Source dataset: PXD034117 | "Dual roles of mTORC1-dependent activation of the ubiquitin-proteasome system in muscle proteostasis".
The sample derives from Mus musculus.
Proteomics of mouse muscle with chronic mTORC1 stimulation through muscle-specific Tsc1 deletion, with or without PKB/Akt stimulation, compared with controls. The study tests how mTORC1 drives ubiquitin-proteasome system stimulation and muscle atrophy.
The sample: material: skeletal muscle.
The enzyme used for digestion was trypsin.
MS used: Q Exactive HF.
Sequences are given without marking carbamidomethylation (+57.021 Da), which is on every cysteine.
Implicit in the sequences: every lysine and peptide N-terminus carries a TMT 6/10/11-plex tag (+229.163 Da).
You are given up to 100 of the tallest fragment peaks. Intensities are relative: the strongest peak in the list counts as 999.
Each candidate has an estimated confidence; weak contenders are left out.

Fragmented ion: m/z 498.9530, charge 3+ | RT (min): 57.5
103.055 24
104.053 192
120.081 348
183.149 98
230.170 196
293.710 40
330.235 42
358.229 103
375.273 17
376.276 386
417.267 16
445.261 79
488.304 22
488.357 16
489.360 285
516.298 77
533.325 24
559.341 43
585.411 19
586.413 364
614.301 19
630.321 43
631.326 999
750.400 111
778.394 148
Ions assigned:
| m/z | ion |
|---|---|
| 104.053 | immonium M |
| 120.081 | immonium F |
| 230.170 | tag ion |
| 293.710 | y3^2 |
| 330.235 | a1 |
| 358.229 | b1 |
| 376.276 | y1 |
| 417.267 | a2 |
| 445.261 | b2 |
| 488.304 | a3 |
| 489.360 | y2 |
| 516.298 | b3 |
| 586.413 | y3 |
| 614.301 | b4-17 |
| 631.326 | b4 |
| 750.400 | a5 |
| 778.394 | b5 |
Peptide: QSADFMPLK - 99%
Calculated mass: 1493.8318 Da; Error: +3.6 ppm; Matched intensity: 92%; Bonds covered: 8 of 8; From protein: Atypical kinase COQ8A, mitochondrial (Coq8a, Q60936); Observed mass: 1493.837 Da